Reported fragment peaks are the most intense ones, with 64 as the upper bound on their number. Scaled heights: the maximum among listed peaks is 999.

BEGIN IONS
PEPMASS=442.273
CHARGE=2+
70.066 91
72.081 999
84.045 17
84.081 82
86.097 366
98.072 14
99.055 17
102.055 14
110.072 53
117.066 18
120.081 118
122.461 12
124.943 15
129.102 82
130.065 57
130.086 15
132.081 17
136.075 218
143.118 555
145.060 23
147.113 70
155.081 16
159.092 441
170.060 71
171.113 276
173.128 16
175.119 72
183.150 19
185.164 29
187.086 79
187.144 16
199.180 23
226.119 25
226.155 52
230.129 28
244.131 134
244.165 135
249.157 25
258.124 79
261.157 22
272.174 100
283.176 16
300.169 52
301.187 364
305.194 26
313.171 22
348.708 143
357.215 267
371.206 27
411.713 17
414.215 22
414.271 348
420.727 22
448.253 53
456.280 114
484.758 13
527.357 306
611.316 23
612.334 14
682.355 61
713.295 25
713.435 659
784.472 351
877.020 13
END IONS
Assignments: 147.113 [y1 +K]; 244.165 [y2 +P]; 301.187 [y3 +G]; 414.271 [y4 +L]; 527.357 [y5 +I]; 713.435 [y6 +W]; 784.472 [y7 +A]; 171.113 [b2 +VA]; 129.102 [y1-H2O]; 130.086 [y1-NH3]; 226.155 [y2-H2O]; 283.176 [y3-H2O]; 348.708 [y6-NH3++]; 143.118 [a2]; 155.081 [GP internal]; 230.129 [AW-CO internal]; 258.124 [AW internal]; 272.174 [WI-CO internal]; 300.169 [WI internal]; 371.206 [AWI internal]; 70.066 [immonium P]; 72.081 [immonium V]; 84.081 [immonium K-NH3]; 86.097 [immonium L/I]; 159.092 [immonium W]
Peptide: VAWILGPK
Confidence: 99%
Theoretical neutral mass: 882.5327 Da
Matched intensity: 76%
Bond coverage: 7 of 7
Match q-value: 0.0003

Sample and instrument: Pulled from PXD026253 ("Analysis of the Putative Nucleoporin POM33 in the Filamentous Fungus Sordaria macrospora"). Sample source (organism): Sordaria macrospora. Sample details: material: mycelium; medium: biomalt maize medium (BMM), liquid; time: 3 days growth; extract: anti-TagRFP-T pulldown, in-gel tryptic digest. Digest: trypsin. The peptides were measured on Q Exactive HF. Charge deconvolution was applied to those fragments whose charge was readable.